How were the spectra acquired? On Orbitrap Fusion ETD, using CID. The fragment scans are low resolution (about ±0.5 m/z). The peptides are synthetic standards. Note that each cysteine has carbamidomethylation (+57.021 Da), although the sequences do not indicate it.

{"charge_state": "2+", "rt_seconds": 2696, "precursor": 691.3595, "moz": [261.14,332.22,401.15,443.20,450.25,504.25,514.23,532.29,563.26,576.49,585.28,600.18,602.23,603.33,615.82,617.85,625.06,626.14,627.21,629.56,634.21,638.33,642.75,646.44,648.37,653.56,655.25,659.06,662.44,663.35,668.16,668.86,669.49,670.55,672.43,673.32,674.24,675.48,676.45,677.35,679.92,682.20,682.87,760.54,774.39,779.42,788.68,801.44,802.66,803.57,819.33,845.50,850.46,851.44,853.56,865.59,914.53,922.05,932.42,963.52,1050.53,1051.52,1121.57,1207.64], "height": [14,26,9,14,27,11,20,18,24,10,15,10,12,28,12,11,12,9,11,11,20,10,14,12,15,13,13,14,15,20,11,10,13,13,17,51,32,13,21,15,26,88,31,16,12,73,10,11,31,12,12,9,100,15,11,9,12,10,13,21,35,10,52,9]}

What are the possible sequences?
  PYASLASELFQR [confident]

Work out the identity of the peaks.
b2 (261.14), b3 (332.22), b4-H2O (401.15), y3 (450.25), a5 (504.25), b5-H2O (514.23), b5 (532.29), y4 (563.26), b6-H2O (585.28), b6 (603.33), b7-H2O (672.43), parent-H2O^2 (682.20), y6 (779.42), b8-H2O (801.44), b8 (819.33), y7 (850.46), y7 iso1 (851.44), b9-H2O (914.53), b9 (932.42), y8 (963.52), y9 (1050.53), y9 iso1 (1051.52), y10 (1121.57), b11 (1207.64)

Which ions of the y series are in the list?
y3, y4, y6, y7, y8, y9 and y10.

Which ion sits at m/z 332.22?
That's b3 at m/z 332.22, in other words the first 3 residues (PYA), charge 1+.

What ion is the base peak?
Ion y7 is the peak at m/z 850.46: the last 7 residues (ASELFQR), charge 1+.